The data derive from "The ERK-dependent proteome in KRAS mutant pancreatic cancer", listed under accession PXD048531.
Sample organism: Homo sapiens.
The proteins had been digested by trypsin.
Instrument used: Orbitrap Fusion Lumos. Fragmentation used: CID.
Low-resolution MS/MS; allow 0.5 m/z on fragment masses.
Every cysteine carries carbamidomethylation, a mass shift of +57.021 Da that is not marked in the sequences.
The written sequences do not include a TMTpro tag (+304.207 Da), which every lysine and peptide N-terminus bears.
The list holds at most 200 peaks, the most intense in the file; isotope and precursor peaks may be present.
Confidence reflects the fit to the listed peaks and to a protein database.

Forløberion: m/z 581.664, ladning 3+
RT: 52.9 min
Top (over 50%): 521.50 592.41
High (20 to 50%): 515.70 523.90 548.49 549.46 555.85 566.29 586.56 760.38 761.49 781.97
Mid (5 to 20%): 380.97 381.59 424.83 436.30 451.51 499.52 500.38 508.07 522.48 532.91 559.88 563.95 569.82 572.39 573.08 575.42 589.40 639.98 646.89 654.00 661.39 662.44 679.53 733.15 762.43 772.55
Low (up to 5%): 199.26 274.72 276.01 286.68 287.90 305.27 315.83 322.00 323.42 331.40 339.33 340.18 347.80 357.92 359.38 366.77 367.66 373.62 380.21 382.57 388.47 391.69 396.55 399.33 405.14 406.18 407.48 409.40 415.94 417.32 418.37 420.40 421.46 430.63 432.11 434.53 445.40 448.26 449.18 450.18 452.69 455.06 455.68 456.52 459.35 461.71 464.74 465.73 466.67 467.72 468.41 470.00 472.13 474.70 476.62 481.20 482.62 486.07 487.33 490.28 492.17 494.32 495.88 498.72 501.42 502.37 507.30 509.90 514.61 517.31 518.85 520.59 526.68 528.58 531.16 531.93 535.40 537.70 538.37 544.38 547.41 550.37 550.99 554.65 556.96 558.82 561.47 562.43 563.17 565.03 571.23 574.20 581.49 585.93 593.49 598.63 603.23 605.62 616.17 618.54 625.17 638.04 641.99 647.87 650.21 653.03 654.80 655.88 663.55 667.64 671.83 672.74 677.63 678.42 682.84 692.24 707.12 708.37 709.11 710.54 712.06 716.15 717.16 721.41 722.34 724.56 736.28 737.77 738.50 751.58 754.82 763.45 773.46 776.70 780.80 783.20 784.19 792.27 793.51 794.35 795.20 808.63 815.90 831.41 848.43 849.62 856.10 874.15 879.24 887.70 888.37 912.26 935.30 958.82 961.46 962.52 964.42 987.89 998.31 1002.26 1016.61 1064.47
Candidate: SQQLSSELDK, 0.99
Molecular formula: C62[13C]14H129N15[15N]4O26
Share of listed intensity explained: 22%
Protein match: Protein Daple (CCDC88C, Q9P219)
Residues: 921-930
Annotation:
- 523.90: b7-18(2+)
- 548.49: y7(2+)
- 566.29: y2
- 761.49: b4
- 532.91: b7(2+)
- 451.51: y1
- 589.40: b8(2+)
- 762.43: b4 13C
- 646.89: b9(2+)
- 424.83: b5(2+)
- 679.53: y3
- 848.43: b5
- 448.26: y5(2+)
- 452.69: y1 13C
- 849.62: b5 13C